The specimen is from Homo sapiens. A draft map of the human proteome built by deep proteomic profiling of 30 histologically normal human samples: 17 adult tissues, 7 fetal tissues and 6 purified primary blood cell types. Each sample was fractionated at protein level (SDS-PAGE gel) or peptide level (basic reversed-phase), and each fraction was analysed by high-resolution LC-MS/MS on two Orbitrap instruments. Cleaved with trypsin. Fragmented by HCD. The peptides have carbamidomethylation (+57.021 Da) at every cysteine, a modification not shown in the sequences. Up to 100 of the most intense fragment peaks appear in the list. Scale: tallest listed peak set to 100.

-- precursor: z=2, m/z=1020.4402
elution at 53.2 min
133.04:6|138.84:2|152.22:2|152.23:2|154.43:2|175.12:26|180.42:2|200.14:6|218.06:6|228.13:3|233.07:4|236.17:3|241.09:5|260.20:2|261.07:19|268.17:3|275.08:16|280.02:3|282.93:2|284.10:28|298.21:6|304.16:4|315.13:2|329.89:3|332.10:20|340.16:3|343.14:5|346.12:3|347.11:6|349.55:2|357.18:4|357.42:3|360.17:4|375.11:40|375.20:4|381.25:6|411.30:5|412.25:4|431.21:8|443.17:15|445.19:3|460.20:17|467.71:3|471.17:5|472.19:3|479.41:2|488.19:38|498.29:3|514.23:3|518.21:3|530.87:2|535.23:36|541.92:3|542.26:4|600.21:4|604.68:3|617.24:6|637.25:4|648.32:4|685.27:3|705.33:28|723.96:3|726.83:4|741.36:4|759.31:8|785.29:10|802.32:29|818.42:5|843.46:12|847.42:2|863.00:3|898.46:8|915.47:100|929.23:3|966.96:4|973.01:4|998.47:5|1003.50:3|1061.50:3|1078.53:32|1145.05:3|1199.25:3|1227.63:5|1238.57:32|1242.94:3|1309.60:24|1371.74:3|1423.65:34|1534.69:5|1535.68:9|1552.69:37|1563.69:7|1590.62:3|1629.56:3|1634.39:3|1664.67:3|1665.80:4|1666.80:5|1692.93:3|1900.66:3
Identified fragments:
y1 +R: 175.12
y2 +E: 304.16
y3 +A: 375.20
y4 +C: 535.23
y5 +I: 648.32
y6 +G: 705.33
y7 +L: 818.42
y8 +P: 915.47
y9 +Y: 1078.53
y10 +C: 1238.57
y11 +A: 1309.60
y12 +N: 1423.65
y13 +E: 1552.69
b2 +(carb)-GC: 261.07
b3 +N: 375.11
b4 +I: 488.19
b5 +E: 617.24
b7 +NA: 802.32
y4-NH3: 518.21
y9-NH3: 1061.50
y13-H2O: 1534.69
b4-NH3: 471.17
b5-NH3: 600.21
b7-NH3: 785.29
a2: 233.07
a3: 347.11
a4: 460.20
internal-NI-CO: 200.14
internal-NI: 228.13
internal-PLG: 268.17
internal-CN: 275.08
internal-ENA: 315.13
internal-NAC: 346.12
internal-NIE: 357.18
internal-PLGI: 381.25
imm C(cam): 133.04
y13-H2O isotope: 1535.68
Assignment: (carb)-GCNIENACYPLGICAER (confident, 99%)
Modified residues: carbamylation on the N-terminus
Theoretical neutral mass: 2038.8659 Da
Error: -0.0 ppm
Protein: Cytidine deaminase (CDA, P32320)
Residues: 52-68
Organism: Homo sapiens
Observed mass: 2038.866 Da
Order not fixed by the main ion series: G1-C2